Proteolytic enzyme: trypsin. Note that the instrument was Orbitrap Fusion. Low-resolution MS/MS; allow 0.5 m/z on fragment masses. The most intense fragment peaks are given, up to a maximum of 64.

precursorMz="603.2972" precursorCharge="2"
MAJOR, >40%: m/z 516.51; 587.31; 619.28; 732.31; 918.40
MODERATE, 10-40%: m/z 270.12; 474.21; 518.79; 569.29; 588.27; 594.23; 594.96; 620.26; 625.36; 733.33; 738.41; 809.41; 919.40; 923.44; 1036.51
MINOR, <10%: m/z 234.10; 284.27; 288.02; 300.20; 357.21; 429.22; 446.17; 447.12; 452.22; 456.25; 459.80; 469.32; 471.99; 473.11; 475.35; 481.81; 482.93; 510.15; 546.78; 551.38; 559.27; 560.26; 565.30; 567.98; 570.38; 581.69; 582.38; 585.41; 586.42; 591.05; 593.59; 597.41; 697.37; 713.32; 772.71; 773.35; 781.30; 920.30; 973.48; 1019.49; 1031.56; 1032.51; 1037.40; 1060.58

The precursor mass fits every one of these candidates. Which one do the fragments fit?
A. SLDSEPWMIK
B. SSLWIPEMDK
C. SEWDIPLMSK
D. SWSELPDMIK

Answer: B

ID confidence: 99%
Interpreted peaks:
- 270.12: b3-H2O
- 288.02: b3
- 446.17: a4
- 456.25: b4-H2O
- 459.80: y7^2
- 474.21: b4
- 475.35: b4+i
- 516.51: y8^2
- 559.27: a5
- 569.29: b5-H2O
- 570.38: b5-H2O+i
- 587.31: b5
- 588.27: b5+i
- 594.23: p-H2O^2
- 619.28: y5
- 620.26: y5+i
- 732.31: y6
- 733.33: y6+i
- 918.40: y7
- 919.40: y7+i